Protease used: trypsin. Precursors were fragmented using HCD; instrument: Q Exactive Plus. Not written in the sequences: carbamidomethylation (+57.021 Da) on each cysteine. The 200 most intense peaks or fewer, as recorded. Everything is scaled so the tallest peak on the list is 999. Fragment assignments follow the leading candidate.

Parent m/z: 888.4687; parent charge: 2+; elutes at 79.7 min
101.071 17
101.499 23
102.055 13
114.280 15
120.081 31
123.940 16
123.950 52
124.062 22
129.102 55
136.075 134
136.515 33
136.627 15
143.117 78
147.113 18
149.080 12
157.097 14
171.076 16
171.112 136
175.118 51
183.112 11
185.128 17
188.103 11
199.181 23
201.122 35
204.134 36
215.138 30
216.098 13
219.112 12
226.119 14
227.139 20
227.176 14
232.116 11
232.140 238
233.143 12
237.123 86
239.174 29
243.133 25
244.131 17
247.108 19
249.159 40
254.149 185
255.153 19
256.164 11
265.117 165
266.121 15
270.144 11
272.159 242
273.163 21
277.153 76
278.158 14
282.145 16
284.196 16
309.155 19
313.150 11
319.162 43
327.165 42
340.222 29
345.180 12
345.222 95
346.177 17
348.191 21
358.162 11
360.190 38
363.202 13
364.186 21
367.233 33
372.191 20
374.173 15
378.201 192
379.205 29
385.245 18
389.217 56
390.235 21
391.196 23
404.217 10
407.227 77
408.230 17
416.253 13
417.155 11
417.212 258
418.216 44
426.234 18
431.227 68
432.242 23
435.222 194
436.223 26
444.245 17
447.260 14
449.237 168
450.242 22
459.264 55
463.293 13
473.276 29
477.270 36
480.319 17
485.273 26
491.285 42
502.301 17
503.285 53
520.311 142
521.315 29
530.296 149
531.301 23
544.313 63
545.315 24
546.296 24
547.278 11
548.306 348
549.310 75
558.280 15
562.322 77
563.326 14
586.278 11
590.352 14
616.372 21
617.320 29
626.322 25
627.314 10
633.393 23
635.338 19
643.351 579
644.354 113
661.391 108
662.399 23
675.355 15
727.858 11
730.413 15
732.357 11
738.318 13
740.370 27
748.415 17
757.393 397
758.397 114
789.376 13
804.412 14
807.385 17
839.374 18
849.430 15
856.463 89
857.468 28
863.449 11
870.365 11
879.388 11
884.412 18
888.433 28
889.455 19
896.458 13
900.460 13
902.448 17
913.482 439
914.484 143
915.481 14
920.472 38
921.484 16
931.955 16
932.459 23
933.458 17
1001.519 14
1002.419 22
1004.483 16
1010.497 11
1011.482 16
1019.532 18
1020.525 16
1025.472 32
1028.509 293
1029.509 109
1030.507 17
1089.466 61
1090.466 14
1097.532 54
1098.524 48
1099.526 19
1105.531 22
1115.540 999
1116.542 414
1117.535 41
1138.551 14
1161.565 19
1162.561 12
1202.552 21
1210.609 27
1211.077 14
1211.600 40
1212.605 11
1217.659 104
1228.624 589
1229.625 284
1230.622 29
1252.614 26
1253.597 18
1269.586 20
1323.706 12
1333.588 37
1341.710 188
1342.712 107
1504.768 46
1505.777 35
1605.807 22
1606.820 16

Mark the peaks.
175.12 y1, 232.14 y2, 345.22 y3, 459.26 y4, 546.30 y5, 643.35 y6, 757.39 y7, 856.46 y8, 913.48 y9, 1028.51 y10, 1115.54 y11, 558.28 y11 2+, 1228.62 y12, 1341.71 y13, 1504.77 y14, 1605.81 y15, 171.11 b2, 272.16 b3, 435.22 b4, 548.31 b5, 661.39 b6, 748.42 b7, 863.45 b8, 920.47 b9, 1019.53 b10, 626.32 y6-NH3, 740.37 y7-NH3, 896.46 y9-NH3, 1010.50 y10-H2O, 1011.48 y10-NH3, 1097.53 y11-H2O, 1210.61 y12-H2O, 1211.60 y12-NH3, 1323.71 y13-H2O, 254.15 b3-H2O, 417.21 b4-H2O, 530.30 b5-H2O, 730.41 b7-H2O, 1001.52 b10-H2O, 143.12 a2, 407.23 a4, 520.31 a5, 633.39 a6, 129.10 GV-CO internal, 157.10 GV internal, 183.11 VT-H2O internal, 199.18 LI-CO internal, 201.12 VT internal, 227.18 LI internal, 237.12 TY-CO internal, 247.11 TY-H2O internal, 249.16 YL-CO internal, 265.12 TY internal, 277.15 YL internal, 346.18 VTY-H2O internal, 360.19 TYL-H2O internal, 364.19 VTY internal, 378.20 TYL internal, 390.24 YLI internal, 477.27 VTYL internal, 491.29 TYLI internal, 136.08 imm Y, 233.14 y2 13C, 255.15 b3-H2O 13C, 266.12 TY internal 13C, 273.16 b3 13C, 278.16 YL internal 13C, 379.21 TYL internal 13C, 408.23 a4 13C, 418.22 b4-H2O 13C, 436.22 b4 13C, 521.32 a5 13C, 531.30 b5-H2O 13C, 549.31 b5 13C, 644.35 y6 13C, 662.40 b6 13C, 758.40 y7 13C, 857.47 y8 13C, 914.48 y9 13C, 915.48 y9 13C2, 1029.51 y10 13C, 1030.51 y10 13C2, 1116.54 y11 13C, 1212.61 y12-NH3 13C, 1229.63 y12 13C, 1230.62 y12 13C2, 1342.71 y13 13C, 1505.78 y14 13C, 1606.82 y15 13C

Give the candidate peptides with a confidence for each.
AVTYLISDGVNPSNIGR
Posterior probability: 0.99

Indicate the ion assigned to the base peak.
m/z 1115.540: y11, the last 11 residues (SDGVNPSNIGR), charge 1+.